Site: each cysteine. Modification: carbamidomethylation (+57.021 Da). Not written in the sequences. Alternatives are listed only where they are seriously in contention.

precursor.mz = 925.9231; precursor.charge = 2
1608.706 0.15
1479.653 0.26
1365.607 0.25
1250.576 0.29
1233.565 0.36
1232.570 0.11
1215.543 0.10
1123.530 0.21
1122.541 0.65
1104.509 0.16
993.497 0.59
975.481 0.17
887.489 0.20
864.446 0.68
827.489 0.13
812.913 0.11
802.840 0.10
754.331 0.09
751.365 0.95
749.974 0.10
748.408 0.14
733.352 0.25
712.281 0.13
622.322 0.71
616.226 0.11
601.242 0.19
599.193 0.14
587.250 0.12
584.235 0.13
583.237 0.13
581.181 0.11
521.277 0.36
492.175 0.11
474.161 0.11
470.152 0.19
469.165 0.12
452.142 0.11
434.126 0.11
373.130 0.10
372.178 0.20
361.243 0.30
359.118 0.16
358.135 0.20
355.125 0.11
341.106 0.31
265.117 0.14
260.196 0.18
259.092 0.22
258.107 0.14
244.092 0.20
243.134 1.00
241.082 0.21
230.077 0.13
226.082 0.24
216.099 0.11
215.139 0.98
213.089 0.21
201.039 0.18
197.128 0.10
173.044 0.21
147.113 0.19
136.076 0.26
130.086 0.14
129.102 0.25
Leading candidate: LEENDQEEIETCTLK, confident, 99%
Modified residues: only the fixed ones
Molecular formula: C75H123N19O33S
Backbone bonds with an ion: 13 of 14
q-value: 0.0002
Species: Plasmodium falciparum
Annotated peaks: 129.102 y1-18 | 130.086 y1-17 | 147.113 y1 | 215.139 a2 | 216.099 int EN-28 | 226.082 int EN-18 | 230.077 int ND | 241.082 int EE-18 | 243.134 b2 | 244.092 int EN | 258.107 int QE | 259.092 int EE | 260.196 y2 | 341.106 int END-18 | 358.135 int NDQ | 359.118 int END | 361.243 y3 | 372.178 b3 | 492.175 int ETCT | 521.277 y4 | 583.237 b5-18 | 601.242 b5 | 622.322 y5 | 712.281 b6-17 | 733.352 y6-18 | 751.365 y6 | 864.446 y7 | 975.481 y8-18 | 993.497 y8 | 1104.509 y9-18 | 1122.541 y9 | 1232.570 y10-18 | 1233.565 y10-17 | 1250.576 y10 | 1365.607 y11 | 1479.653 y12 | 1608.706 y13

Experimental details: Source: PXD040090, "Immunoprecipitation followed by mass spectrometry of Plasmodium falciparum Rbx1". The sample was obtained from Plasmodium falciparum 3D7. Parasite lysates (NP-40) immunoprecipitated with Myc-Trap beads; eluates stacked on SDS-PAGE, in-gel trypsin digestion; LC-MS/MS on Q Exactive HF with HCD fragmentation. Recorded for this sample: genotype: episomal PfRbx1-myc expression; treatment: Myc-Trap immunoprecipitation; extract: anti-Myc immunoprecipitate eluate. Proteolytic enzyme: trypsin. Fragmentation by HCD; spectra measured on Q Exactive HF.